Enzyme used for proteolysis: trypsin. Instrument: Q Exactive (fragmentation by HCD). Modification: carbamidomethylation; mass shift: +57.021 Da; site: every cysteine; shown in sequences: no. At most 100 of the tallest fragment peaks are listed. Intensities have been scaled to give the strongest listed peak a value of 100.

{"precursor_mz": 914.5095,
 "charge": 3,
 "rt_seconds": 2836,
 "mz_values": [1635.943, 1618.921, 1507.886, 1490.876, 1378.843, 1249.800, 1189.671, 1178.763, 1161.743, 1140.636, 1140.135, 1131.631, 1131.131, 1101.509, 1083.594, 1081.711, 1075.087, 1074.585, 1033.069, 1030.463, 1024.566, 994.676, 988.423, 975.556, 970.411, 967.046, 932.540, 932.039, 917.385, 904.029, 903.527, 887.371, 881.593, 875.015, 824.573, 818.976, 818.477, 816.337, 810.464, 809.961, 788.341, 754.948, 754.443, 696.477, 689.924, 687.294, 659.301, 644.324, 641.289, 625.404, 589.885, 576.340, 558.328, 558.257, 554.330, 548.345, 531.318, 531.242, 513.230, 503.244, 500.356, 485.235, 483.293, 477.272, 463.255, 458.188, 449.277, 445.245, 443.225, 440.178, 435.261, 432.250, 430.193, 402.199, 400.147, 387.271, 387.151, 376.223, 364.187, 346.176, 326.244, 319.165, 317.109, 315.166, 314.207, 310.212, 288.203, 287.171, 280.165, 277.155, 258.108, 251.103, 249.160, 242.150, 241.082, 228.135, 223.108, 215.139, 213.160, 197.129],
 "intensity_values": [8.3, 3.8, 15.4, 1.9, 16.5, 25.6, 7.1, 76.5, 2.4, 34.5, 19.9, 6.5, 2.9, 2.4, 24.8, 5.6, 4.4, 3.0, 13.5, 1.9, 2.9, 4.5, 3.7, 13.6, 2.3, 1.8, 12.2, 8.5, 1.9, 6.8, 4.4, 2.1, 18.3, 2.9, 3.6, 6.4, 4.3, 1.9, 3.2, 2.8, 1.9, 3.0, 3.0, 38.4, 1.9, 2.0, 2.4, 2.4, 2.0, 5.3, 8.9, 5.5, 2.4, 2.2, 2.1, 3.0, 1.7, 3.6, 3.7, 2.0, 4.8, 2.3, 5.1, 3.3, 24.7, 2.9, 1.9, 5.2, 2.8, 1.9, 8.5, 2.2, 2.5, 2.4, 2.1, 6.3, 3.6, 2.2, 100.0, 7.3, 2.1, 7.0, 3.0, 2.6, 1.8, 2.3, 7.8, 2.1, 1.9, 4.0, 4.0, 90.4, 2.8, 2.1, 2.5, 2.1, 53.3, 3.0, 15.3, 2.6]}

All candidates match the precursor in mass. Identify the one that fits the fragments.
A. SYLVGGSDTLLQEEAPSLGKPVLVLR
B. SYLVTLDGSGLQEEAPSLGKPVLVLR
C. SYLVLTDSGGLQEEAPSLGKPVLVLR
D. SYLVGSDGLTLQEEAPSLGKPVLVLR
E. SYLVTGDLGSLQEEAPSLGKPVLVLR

Choose C, SYLVLTDSGGLQEEAPSLGKPVLVLR. Number of matched b and y ions: 24 for A, 27 for B, 30 for C, 24 for D and 24 for E.

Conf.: firm, 99%
Interpreted peaks:
| m/z | ion |
|---|---|
| 364.187 | b3 |
| 251.103 | b2 |
| 1178.763 | y11 |
| 223.108 | a2 |
| 696.477 | y6 |
| 1140.636 | y22^2+i |
| 1249.800 | y12 |
| 1083.594 | y21^2 |
| 463.255 | b4 |
| 1140.135 | y22^2 |
| 881.593 | y8 |
| 1378.843 | y13 |
| 1507.886 | y14 |
| 213.160 | internal-LV |
| 975.556 | y19^2 |
| 1033.069 | y20^2 |
| 932.540 | y18^2+i |
| 589.885 | y11^2 |
| 435.261 | a4 |
| 932.039 | y18^2 |
| 1635.943 | y15 |
| 288.203 | y2 |
| 346.176 | b3-H2O |
| 1189.671 | y23^2 |
| 904.029 | y17^2+i |
| 1131.631 | y22-NH3^2 |
| 818.976 | y15^2+i |
| 387.271 | y3 |
| 1081.711 | y10 |
| 576.340 | b5 |
| 625.404 | y12^2 |
| 445.245 | b4-H2O |
| 483.293 | internal-PSLGK |
| 500.356 | y4 |
| 994.676 | y9 |
| 903.527 | y17^2 |
| 1075.087 | y21-NH3^2 |
| 818.477 | y15^2 |
| 277.155 | internal-YL |
| 258.108 | internal-QE |
| 1618.921 | y15-NH3 |
| 824.573 | y7 |
| 387.151 | internal-QEE |
| 810.464 | y15-NH3^2+i |
| 754.948 | y14^2+i |
| 1074.585 | y21-H2O^2 |
| 548.345 | a5 |
| 215.139 | internal-LT |
| 754.443 | y14^2 |
| 317.109 | internal-DSGG |
| 875.015 | y16^2 |
| 458.188 | internal-QEEA |
| 1131.131 | y22-H2O^2 |
| 809.961 | y15-NH3^2 |
| 249.160 | internal-YL-CO |
| 197.129 | internal-PV |
| 315.166 | internal-SGGL |
| 1161.743 | y11-NH3 |
| 558.328 | b5-H2O |
| 310.212 | internal-PVL |
| 376.223 | internal-YLV |
| 228.135 | internal-GGL |
| 326.244 | internal-LVL |
| 242.150 | internal-LQ |
| 689.924 | y13^2 |
| 314.207 | internal-VLT |
| 967.046 | y19-NH3^2 |